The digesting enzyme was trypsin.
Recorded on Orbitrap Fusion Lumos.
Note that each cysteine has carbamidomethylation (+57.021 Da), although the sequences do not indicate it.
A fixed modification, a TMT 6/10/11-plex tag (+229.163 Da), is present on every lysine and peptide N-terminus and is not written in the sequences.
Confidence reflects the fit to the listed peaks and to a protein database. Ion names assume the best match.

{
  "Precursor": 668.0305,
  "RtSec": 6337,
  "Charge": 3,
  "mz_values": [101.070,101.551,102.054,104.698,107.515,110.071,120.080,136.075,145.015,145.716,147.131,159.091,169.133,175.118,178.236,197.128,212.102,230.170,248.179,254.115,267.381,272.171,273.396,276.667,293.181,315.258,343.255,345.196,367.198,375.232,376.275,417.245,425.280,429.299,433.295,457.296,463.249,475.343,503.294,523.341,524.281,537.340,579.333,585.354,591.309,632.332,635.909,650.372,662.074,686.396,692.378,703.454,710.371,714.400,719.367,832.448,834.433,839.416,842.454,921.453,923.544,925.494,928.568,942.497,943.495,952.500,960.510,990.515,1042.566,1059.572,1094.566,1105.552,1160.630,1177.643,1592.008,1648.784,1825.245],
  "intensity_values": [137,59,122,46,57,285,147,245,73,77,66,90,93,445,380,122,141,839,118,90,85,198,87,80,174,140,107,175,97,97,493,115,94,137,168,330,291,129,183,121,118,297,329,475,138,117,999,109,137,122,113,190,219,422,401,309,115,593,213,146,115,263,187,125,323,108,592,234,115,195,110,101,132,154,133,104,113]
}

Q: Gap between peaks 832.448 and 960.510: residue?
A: A difference of 128.062 is observed; it matches glutamine (Q), residue mass 128.059.

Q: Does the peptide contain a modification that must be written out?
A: None to report.

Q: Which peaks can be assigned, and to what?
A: 101.070: Q immonium, 102.054: E immonium, 175.118: y1+, 230.170: cleaved tag, 375.232: y3+, 429.299: a2+, 457.296: b2+, 585.354: b3+, 591.309: y5+, 714.400: b4+, 719.367: y6+, 832.448: y7+, 842.454: b5+, 925.494: b6-H2O+, 942.497: y8-H2O+, 943.495: b6+, 960.510: y8+, 1042.566: b7+, 1059.572: y9+, 1160.630: y10+

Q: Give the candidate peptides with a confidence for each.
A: NLQEQTVQLQSELSR, probability 98%

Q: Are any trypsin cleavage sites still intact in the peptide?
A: None were missed.